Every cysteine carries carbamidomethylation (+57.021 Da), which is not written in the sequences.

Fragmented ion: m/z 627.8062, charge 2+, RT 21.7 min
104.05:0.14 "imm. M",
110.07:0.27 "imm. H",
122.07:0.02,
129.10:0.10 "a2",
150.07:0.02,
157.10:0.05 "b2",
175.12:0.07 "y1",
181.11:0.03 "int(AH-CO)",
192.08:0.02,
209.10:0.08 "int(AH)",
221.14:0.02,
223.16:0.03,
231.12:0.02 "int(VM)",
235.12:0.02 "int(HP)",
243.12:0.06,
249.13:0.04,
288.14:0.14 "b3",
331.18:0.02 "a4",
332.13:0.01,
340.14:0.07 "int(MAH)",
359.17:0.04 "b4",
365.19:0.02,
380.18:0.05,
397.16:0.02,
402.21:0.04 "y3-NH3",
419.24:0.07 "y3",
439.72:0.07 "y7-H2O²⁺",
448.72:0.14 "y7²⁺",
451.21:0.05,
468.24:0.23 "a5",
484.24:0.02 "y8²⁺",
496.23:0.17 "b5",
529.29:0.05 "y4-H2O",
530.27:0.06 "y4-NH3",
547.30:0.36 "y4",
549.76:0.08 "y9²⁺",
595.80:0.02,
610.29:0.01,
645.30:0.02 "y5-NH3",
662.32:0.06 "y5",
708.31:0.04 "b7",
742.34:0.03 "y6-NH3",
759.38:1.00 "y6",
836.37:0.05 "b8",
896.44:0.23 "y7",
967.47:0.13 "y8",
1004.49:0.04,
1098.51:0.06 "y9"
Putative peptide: GVMAHPDQPFR
How sure: almost certain
Close rivals: none in contention
Chemical formula: C55H83N17O15S | Monoisotopic mass: 1253.5975 Da | Bond coverage: 8 of 10 | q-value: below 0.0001 | Observed mass: 1253.598 Da

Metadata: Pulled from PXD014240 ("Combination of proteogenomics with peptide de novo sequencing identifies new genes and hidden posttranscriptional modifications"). Material from Sordaria macrospora was analysed. Sample conditions: strain: R19027 (wild type); genotype: wild type; genome: PRJNA391581; material: mycelium; time: 7 days; medium: BMM liquid medium; method: trypsin digestion, pH 8. Cleavage enzyme: trypsin.